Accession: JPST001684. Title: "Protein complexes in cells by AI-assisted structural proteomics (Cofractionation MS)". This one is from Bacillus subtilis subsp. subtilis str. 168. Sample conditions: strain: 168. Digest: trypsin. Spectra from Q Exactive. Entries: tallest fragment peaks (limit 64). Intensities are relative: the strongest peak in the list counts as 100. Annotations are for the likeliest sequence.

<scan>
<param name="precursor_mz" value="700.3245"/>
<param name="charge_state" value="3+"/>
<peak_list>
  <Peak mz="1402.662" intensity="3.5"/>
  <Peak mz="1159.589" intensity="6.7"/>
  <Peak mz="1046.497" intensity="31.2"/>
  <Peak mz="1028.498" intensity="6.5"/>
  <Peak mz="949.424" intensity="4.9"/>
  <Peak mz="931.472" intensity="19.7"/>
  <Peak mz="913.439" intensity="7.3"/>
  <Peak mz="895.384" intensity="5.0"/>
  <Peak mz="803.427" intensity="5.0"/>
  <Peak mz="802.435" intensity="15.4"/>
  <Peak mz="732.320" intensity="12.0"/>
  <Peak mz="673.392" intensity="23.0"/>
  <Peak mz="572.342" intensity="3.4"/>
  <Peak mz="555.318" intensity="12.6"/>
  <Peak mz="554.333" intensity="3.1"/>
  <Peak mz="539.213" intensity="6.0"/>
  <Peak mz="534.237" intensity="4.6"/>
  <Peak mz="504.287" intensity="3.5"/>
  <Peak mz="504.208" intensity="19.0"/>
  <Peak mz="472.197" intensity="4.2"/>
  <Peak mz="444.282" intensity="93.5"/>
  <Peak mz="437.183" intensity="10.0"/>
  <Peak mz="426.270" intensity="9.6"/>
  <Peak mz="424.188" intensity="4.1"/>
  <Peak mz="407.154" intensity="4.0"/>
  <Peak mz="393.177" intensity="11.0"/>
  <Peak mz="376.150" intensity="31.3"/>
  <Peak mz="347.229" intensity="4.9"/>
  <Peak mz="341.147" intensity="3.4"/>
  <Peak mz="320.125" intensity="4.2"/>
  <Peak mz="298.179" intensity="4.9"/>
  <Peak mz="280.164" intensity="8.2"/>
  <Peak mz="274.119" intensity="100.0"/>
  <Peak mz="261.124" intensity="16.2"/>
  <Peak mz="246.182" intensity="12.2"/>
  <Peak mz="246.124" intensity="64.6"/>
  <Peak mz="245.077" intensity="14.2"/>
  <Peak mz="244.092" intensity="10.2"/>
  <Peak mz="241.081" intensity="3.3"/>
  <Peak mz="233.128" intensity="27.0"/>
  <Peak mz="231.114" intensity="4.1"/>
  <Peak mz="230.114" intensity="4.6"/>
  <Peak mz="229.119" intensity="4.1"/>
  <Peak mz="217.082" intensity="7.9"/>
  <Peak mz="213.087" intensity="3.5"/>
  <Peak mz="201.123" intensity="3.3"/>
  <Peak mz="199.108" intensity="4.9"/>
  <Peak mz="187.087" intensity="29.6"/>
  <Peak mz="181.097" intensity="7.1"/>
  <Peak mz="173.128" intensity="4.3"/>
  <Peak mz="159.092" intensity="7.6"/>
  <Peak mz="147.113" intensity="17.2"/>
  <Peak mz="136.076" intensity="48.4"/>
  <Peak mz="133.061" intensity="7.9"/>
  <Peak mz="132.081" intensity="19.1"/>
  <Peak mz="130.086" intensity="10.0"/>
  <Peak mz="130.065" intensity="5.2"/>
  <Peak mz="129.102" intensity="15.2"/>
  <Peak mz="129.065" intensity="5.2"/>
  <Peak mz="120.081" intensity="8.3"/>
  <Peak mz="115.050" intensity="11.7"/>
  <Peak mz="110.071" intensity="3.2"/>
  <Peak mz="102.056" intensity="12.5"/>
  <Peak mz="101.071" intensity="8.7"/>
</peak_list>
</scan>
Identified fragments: 147.113 is y1 +K, 246.182 is y2 +V, 347.229 is y3 +T, 444.282 is y4 +P, 572.342 is y5 +Q, 673.392 is y6 +T, 802.435 is y7 +E, 931.472 is y8 +E, 1046.497 is y9 +D, 1159.589 is y10 +L, 1402.662 is y12 +DQ, 913.439 is y15++ +YPY, 274.119 is b2 +SW, 437.183 is b3 +Y, 534.237 is b4 +P, 129.102 is y1-H2O, 130.086 is y1-NH3, 426.270 is y4-H2O, 554.333 is y5-H2O, 555.318 is y5-NH3, 1028.498 is y9-H2O, 246.124 is a2, 173.128 is internal TV-CO, 181.097 is internal PT-H2O, 199.108 is internal PT, 201.123 is internal TV, 217.082 is internal DE-CO, 229.119 is internal LD, 230.114 is internal TQ, 233.128 is internal YP-CO, 244.092 is internal DQ, 245.077 is internal DE, 261.124 is internal YP, 280.164 is internal PTV-H2O, 298.179 is internal PTV, 376.150 is internal PYD, 407.154 is internal YDQ, 424.188 is internal YPY, 504.208 is internal PYDQ, 539.213 is internal YPYD, 732.320 is internal PYDQLD, 101.071 is immonium Q, 102.056 is immonium E, 136.076 is immonium Y, 159.092 is immonium W
Top hit: SWYPYDQLDEETQPTVK
Conf.: 99%
Modified residues: none; Formula: C95H135N21O33; Error: -0.7 ppm; Share of listed intensity explained: 84%; Cleavages seen: 14 of 16; Protein: DNA-directed RNA polymerase subunit delta (rpoE, P12464); Position in protein: 80-96; Observed mass: 2097.952 Da